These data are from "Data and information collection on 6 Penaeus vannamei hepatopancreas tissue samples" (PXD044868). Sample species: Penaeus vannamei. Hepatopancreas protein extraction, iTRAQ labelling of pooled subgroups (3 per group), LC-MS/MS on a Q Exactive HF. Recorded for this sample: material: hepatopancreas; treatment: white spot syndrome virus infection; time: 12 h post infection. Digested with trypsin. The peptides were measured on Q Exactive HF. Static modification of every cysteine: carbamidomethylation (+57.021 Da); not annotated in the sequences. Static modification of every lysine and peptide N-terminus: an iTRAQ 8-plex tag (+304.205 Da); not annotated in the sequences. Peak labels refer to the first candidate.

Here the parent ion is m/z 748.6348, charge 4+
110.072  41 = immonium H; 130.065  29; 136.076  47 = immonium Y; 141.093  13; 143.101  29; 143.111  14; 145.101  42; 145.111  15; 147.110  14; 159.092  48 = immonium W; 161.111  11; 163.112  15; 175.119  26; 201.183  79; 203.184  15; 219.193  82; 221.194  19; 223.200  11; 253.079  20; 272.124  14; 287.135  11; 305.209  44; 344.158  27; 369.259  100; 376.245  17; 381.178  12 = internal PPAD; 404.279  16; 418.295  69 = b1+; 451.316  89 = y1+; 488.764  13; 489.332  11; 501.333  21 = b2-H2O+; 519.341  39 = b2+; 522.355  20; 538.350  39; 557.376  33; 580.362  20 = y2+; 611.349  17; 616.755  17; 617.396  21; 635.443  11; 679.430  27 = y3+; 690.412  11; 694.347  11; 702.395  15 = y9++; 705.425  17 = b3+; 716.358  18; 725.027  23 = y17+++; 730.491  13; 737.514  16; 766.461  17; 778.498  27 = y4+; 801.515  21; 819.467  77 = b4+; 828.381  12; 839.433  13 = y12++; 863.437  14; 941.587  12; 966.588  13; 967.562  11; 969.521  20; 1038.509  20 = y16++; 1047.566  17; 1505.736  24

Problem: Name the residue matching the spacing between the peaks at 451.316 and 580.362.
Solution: They sit 129.046 apart, and that matches glutamate (E) (residue mass 129.043).

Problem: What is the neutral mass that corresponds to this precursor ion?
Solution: 2990.510 Da, which is the difference m/z − 1.00728 multiplied by 4.

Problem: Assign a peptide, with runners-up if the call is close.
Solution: LTWNPPADDGGCPIDHYVVEK
Reliability: 0.99